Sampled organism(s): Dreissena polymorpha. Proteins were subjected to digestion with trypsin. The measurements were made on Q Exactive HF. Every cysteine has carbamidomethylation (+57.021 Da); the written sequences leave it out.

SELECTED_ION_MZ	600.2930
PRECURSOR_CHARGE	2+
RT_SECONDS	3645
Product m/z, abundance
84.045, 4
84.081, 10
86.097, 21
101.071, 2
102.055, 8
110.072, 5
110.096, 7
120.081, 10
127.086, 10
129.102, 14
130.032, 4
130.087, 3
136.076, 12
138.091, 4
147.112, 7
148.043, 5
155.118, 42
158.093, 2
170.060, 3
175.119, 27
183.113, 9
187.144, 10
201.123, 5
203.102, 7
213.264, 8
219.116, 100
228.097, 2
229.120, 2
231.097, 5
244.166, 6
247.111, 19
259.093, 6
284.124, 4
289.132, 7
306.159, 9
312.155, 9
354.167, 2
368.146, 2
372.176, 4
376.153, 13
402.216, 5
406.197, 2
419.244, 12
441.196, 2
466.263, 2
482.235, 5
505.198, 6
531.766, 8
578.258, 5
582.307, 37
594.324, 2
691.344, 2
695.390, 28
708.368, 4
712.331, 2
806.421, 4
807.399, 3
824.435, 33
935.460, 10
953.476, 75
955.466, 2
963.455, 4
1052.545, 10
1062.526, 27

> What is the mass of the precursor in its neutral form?
Result 1198.571 Da; calc: (m/z − 1.00728) × 2.

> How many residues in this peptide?
Its length is 9 residues.

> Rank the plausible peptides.
M(+15.99)VEEIYLMR
Confidence in the match: high, 99%

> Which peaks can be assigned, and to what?
- Imm-E-H2O, 84.045
- Imm-L/I, 86.097
- Imm-E, 102.055
- Imm-Y, 136.076
- y1-NH3, 158.093
- y1, 175.119
- b2-CH4SO, 183.113
- VE-CO internal, 201.123
- a2, 219.116
- VE internal, 229.120
- EE-CO internal, 231.097
- b2, 247.111
- EE internal, 259.093
- y2-NH3, 289.132
- y2, 306.159
- b3-CH4SO, 312.155
- EEI-H2O internal, 354.167
- EEI internal, 372.176
- b3, 376.153
- y3-NH3, 402.216
- EIY internal, 406.197
- y3, 419.244
- b4-CH4SO, 441.196
- b4, 505.198
- y4, 582.307
- y5, 695.390
- y6-H2O, 806.421
- y6-NH3, 807.399
- y6, 824.435
- y7-H2O, 935.460
- y7, 953.476
- y8, 1052.545